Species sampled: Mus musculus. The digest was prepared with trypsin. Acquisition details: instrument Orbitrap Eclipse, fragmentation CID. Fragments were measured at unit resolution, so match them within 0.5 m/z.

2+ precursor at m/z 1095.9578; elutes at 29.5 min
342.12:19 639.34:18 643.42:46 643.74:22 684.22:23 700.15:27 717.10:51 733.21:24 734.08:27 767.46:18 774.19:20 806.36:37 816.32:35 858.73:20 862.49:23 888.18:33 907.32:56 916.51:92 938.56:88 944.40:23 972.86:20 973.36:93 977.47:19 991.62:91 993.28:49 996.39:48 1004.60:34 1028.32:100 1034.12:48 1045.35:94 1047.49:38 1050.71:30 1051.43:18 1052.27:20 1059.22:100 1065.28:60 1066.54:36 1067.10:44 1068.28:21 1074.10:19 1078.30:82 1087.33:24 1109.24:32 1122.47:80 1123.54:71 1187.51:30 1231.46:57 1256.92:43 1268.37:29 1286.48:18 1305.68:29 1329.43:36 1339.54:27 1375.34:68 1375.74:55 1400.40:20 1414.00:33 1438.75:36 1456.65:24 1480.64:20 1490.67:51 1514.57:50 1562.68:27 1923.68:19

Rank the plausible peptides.
VFNNPEDPDGEDEDVSQER (prob. 0.98)

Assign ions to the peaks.
684.22	b6-NH3
733.21	y6
816.32	b7
858.73	y15²⁺
862.49	y7
973.36	y17²⁺
977.47	y8
1028.32	b9
1329.43	b12
1375.34	y12
1490.67	y13

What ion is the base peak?
The ion at m/z 1028.32 is b9, corresponding to the first 9 residues (VFNNPEDPD), charge 1+.

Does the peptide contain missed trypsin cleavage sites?
Missed sites: 0.

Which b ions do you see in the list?
b7, b9 and b12.

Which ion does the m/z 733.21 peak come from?
At m/z 733.21: y6, corresponding to the last 6 residues (DVSQER), charge 1+.